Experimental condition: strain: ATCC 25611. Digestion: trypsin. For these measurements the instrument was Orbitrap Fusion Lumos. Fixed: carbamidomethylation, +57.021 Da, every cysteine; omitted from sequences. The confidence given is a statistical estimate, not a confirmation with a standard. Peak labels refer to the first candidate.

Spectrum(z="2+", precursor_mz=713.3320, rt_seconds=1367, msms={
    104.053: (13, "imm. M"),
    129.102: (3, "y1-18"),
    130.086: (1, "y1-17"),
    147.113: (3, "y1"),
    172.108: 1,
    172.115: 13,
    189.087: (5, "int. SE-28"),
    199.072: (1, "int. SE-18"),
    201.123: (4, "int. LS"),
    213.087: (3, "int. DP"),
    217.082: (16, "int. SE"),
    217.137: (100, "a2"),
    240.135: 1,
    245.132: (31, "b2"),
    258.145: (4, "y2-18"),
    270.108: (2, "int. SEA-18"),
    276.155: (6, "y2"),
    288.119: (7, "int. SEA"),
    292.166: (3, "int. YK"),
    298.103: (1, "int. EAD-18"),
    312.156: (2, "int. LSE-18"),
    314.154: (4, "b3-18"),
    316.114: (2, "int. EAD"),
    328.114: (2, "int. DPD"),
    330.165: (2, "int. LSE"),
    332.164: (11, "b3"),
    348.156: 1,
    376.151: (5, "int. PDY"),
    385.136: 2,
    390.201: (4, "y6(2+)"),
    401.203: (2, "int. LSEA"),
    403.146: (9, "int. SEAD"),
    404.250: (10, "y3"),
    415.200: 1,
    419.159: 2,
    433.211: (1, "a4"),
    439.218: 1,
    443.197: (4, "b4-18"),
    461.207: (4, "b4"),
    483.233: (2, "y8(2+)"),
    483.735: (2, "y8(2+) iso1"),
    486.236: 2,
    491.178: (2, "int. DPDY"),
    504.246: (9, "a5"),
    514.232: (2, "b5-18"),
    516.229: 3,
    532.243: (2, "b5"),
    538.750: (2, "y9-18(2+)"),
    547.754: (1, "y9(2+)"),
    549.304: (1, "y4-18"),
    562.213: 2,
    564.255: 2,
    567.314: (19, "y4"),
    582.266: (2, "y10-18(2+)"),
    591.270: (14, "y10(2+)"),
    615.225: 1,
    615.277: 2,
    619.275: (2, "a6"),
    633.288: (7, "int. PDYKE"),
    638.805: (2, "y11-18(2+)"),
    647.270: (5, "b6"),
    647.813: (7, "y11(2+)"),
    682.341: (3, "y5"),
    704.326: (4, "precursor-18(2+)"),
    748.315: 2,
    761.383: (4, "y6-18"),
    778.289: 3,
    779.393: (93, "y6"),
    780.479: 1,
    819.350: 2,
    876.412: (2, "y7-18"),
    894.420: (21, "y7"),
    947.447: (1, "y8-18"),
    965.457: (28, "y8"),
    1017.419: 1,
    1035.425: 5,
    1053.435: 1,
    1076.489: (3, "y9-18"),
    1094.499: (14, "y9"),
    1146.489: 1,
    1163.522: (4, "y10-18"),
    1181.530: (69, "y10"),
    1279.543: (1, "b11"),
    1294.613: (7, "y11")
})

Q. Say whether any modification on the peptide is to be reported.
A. No, none to report.

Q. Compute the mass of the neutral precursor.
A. Subtract 1.00728 from the m/z and multiply the result by 2: 1424.649 Da.

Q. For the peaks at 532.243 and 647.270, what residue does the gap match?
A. The gap equals 115.027 and corresponds to aspartate (D), which has a residue mass of 115.027.

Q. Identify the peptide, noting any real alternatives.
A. MLSEADPDYKEK, probability 0.99

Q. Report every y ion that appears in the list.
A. y1, y2, y3, y4, y5, y6, y7, y8, y9, y10 and y11.

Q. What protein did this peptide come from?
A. Glutathione peroxidase (CLI71_12510, A0A2A6ECB0), residues 132 to 143; the same sequence is also encoded elsewhere (other genes: 6).